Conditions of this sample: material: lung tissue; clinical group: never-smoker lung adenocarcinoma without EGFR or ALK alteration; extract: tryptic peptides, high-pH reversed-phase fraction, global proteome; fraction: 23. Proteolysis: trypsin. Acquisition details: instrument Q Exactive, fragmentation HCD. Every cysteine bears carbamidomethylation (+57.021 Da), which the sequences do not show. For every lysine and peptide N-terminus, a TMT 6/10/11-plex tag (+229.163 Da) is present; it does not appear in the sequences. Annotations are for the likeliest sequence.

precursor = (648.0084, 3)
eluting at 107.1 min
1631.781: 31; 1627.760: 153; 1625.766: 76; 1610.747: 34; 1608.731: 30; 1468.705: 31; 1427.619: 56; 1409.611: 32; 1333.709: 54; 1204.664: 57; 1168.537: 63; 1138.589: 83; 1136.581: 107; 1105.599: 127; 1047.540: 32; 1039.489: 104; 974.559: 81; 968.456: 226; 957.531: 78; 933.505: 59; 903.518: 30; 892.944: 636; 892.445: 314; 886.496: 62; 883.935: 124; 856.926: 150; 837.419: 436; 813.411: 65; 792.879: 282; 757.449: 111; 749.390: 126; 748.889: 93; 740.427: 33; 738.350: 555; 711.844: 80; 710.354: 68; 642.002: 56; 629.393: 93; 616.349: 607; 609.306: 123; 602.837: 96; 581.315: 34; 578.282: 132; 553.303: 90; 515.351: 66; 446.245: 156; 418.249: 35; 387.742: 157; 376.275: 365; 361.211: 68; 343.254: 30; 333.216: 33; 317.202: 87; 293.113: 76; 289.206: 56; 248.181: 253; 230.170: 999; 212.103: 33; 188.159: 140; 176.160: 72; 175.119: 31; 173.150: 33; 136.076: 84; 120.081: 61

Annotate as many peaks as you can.
y1+ +K = 376.275, y4++ +QNR = 387.742, y5+ +E = 903.518, y6+ +A = 974.559, y7+ +M = 1105.599, y7++ = 553.303, y8+ +V = 1204.664, y8++ = 602.837, y9+ +E = 1333.709, y10++ +Y = 748.889, y11++ +Q(deam) = 813.411, b1+ +S = 317.202, b2+ +Q(deam) = 446.245, b3+ +Y = 609.306, b4+ +E = 738.350, b5+ +V = 837.419, b6+ +M = 968.456, b7+ +A = 1039.489, b8+ +E = 1168.537, y2-NH3+ = 515.351, y3-NH3+ = 629.393, y4-NH3+ = 757.449, y5-NH3+ = 886.496, y6-NH3+ = 957.531, a1+ = 289.206, a2+ = 418.249, a3+ = 581.315, a4+ = 710.354, precursor-H2O+++ = 642.002, internal Q(deam)Y = 293.113, immonium Y = 136.076, tag ion = 230.170, y10++ 13C = 749.390

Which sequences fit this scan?
SQ(deam)YEVMAEQNRK, 99%

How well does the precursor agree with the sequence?
Against the calculated m/z of 648.0083, the error is +0.1 ppm.